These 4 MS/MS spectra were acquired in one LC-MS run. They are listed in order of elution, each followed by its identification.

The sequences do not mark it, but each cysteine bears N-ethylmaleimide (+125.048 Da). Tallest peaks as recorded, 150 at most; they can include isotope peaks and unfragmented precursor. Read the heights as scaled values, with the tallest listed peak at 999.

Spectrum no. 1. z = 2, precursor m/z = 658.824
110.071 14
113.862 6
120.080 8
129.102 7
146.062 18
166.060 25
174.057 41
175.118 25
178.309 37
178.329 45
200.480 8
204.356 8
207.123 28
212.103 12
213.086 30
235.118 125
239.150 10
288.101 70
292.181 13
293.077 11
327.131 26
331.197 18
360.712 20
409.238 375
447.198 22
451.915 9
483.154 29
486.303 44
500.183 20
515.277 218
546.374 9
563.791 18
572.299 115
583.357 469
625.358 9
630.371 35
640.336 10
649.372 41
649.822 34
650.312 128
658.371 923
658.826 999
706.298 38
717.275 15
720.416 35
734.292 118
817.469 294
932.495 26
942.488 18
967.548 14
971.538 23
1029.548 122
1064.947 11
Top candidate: [Acetyl]-MNPDPHPPLTR (confidence 99%)
Modified residues: acetylation on the N-terminus
Neutral mass: 1315.633 Da
Labelled peaks: H immonium (110.071) | a1+ (146.062) | b1+ (174.057) | y1+ (175.118) | int. PH-CO (207.123) | int. NP (212.103) | int. PD (213.086) | int. PH (235.118) | b2+ (288.101) | y5++ (292.181) | int. NPD (327.131) | y6++ (360.712) | y7++ (409.238) | int. PDPH (447.198) | b4-NH3+ (483.154) | y4+ (486.303) | b4+ (500.183) | y9++ (515.277) | y10-NH3++ (563.791) | y10++ (572.299) | y5+ (583.357) | precursor-H2O++ (649.822) | precursor-NH3++ (650.312) | precursor++ (658.826) | a6+ (706.298) | y6+ (720.416) | b6+ (734.292) | y7+ (817.469) | y8+ (932.495) | y9+ (1029.548)

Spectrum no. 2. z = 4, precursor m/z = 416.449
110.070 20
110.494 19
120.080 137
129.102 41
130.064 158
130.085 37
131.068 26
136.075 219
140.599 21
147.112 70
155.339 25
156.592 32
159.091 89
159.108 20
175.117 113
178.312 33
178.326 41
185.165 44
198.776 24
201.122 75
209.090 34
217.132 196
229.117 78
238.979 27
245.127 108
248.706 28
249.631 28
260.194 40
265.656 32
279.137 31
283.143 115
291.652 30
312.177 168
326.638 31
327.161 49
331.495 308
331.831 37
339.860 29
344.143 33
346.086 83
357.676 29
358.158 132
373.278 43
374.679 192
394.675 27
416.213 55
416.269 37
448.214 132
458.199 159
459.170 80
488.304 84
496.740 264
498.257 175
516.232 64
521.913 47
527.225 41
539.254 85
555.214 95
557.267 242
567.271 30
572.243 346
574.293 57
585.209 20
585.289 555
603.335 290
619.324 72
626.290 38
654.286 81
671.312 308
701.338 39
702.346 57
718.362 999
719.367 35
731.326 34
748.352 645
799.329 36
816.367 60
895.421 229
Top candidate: VGREDNPFYSWHR (confidence 99%)
Modified residues: none
Neutral mass: 1661.767 Da
Labelled peaks: H immonium (110.070) | F immonium (120.080) | a2+ (129.102) | Y immonium (136.075) | y2++ (156.592) | W immonium (159.091) | y1+ (175.117) | int. PF-CO (217.132) | int. PF (245.127) | y3++ (249.631) | b5++ (279.137) | y2+ (312.177) | y7+++ (331.495) | y7+++ 13C (331.831) | y5++ (374.679) | y6++ (448.214) | int. GRED (458.199) | y7++ (496.740) | y3+ (498.257) | b5-H2O+ (539.254) | b5+ (557.267) | y4+ (585.289) | b6-NH3+ (654.286) | b6+ (671.312) | y5-NH3+ (731.326) | y5+ (748.352) | y6+ (895.421)
Further peaks fit a co-eluting peptide: IDDDLLK, 2+, precursor 416.23. Ions: y1+ (147.112) | b2+ (229.117) | y2+ (260.194) | b3+ (344.143) | y3+ (373.278) | b4+ (459.170) | y4+ (488.304) | y5+ (603.335) | y6+ (718.362)

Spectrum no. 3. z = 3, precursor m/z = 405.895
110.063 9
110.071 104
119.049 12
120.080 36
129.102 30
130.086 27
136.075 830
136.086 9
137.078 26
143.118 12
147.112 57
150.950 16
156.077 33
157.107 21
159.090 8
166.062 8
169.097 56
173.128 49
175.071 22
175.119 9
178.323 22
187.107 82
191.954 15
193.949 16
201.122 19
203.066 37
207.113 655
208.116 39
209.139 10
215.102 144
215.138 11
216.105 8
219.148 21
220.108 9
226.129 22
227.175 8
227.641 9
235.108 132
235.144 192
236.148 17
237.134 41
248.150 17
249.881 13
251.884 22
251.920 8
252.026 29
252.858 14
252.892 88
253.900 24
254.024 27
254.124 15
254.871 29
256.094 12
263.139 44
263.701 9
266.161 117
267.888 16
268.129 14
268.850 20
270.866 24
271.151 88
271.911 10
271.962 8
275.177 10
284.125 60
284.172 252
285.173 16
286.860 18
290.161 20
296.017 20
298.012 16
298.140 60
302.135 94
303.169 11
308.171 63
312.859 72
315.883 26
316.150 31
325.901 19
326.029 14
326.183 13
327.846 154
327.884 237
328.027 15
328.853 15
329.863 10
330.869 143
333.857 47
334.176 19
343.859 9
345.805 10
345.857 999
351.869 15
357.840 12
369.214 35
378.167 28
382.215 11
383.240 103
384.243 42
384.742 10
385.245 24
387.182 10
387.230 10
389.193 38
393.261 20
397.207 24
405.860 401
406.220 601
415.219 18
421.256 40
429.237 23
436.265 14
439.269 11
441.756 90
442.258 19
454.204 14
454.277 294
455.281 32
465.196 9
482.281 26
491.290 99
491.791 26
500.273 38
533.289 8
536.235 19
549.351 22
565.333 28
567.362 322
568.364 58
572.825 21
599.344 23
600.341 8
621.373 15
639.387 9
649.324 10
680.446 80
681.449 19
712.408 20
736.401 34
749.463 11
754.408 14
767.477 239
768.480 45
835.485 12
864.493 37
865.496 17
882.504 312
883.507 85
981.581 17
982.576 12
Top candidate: AYVDSLLAVHK (confidence 99%)
Modified residues: none
Neutral mass: 1214.663 Da
Labelled peaks: H immonium (110.071) | y1-H2O+ (129.102) | y1-NH3+ (130.086) | Y immonium (136.075) | Y immonium 13C (137.078) | y1+ (147.112) | int. SL-CO (173.128) | int. DS-CO (175.071) | int. VD-CO (187.107) | int. SL (201.122) | int. DS (203.066) | a2+ (207.113) | a2+ 13C (208.116) | int. VH-CO (209.139) | int. VD (215.102) | int. VD 13C (216.105) | int. LL (227.175) | y4++ (227.641) | b2+ (235.108) | int. YV-CO (235.144) | int. YV-CO 13C (236.148) | int. VH (237.134) | int. YV (263.139) | y2-H2O+ (266.161) | int. VDS-H2O (284.125) | y2+ (284.172) | y2+ 13C (285.173) | int. DSL-H2O (298.140) | int. VDS (302.135) | int. AVH (308.171) | int. DSL (316.150) | b3+ (334.176) | int. YVD (378.167) | y10+++ (382.215) | y3+ (383.240) | y3+ 13C (384.243) | int. SLLA (385.245) | int. VDSL (415.219) | int. LAVH (421.256) | int. DSLL (429.237) | y4-H2O+ (436.265) | y8++ (441.756) | y8++ 13C (442.258) | y4+ (454.277) | y4+ 13C (455.281) | int. YVDS (465.196) | y9-H2O++ (482.281) | y9++ (491.290) | y9++ 13C (491.791) | b5+ (536.235) | y5+ (567.362) | y5+ 13C (568.364) | y10++ (572.825) | b6+ (649.324) | y6+ (680.446) | y6+ 13C (681.449) | y7-H2O+ (749.463) | y7+ (767.477) | y7+ 13C (768.480) | y8-H2O+ (864.493) | y8-H2O+ 13C (865.496) | y8+ (882.504) | y8+ 13C (883.507) | y9+ (981.581) | y9+ 13C (982.576)

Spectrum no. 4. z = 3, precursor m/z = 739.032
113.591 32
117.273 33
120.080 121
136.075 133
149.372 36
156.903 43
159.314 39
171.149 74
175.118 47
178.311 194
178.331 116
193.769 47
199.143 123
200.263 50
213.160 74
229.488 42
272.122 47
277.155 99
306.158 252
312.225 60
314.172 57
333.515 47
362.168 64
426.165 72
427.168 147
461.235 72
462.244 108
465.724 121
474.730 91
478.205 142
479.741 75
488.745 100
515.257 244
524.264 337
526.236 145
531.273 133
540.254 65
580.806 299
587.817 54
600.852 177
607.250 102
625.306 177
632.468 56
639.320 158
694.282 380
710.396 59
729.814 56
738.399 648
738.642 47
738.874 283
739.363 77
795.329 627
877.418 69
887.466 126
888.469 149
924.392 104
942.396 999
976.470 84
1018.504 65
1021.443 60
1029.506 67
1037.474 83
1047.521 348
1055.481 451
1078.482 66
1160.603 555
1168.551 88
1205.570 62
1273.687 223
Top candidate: VPHNEQGLTALIFTSEGDMR (confidence 99%)
Modified residues: none
Neutral mass: 2214.074 Da
Labelled peaks: F immonium (120.080) | y1+ (175.118) | y2+ (306.158) | y4+ (478.205) | b9-H2O++ (479.741) | b9++ (488.745) | b10-H2O++ (515.257) | b10++ (524.264) | b11++ (580.806) | y5+ (607.250) | y6+ (694.282) | y7+ (795.329) | y8-H2O+ (924.392) | y8+ (942.396) | b10-H2O+ (1029.506) | y9-H2O+ (1037.474) | b10+ (1047.521) | y9+ (1055.481) | b11+ (1160.603) | b12+ (1273.687)

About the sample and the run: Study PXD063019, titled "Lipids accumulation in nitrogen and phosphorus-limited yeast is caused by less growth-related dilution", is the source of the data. Species listed for the study: Yarrowia lipolytica and Rhodotorula toruloides. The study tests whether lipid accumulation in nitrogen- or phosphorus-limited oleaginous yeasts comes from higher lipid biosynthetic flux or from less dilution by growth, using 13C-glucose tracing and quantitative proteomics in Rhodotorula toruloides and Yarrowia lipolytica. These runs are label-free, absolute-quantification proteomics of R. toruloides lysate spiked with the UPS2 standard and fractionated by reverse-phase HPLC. Recorded for this sample: strain: IFO0880; material: cells; method: label-free data-dependent acquisition, Orbitrap Fusion Lumos. The proteins had been digested by trypsin. The experiment used HCD for fragmentation.